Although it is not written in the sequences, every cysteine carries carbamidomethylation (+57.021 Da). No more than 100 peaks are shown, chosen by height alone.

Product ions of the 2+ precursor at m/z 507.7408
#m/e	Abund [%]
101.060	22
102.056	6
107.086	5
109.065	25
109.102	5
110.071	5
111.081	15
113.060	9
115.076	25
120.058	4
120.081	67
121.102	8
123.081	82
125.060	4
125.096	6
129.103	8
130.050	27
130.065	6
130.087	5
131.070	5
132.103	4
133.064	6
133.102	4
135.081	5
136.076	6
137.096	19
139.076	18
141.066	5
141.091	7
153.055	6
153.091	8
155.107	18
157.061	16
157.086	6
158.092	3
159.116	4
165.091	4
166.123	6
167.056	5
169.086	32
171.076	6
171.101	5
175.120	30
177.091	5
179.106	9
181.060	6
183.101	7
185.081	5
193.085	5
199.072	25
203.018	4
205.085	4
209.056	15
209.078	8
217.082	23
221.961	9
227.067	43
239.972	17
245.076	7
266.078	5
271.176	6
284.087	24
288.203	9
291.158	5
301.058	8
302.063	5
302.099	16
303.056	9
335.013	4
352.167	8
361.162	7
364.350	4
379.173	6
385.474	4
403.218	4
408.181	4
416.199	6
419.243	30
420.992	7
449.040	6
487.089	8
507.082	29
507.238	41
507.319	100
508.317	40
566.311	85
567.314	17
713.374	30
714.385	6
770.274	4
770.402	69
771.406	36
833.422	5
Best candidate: [Acetyl]-DSGFFMLR
Estimated probability: 0.99
Calculated monoisotopic mass: 1013.4641 Da
Precursor mass error: +2.9 ppm
Share of listed intensity explained: 38%
Bond coverage: 6 of 7
Protein match: Mitogen-activated protein kinase kinase kinase 5 (MAP3K5, Q99683)
Position in protein: 1038-1045
Neutral mass: 1013.467 Da
Stretches of unproven order: D1-S2
What each peak is: 120.08 is F immonium, 130.05 is a1, 158.09 is y1-17, 175.12 is y1, 217.08 is a2, 227.07 is b2-18, 245.08 is b2, 271.18 is y2-17, 284.09 is b3-18, 288.20 is y2, 302.10 is b3, 352.17 is int(GFF), 419.24 is y3, 566.31 is y4, 567.31 is y4 iso1, 713.37 is y5, 770.40 is y6, 771.41 is y6 iso1

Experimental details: The biological material was derived from Homo sapiens. Recorded for this sample: tag: HA. The protease here was trypsin. Precursor fragmentation: HCD.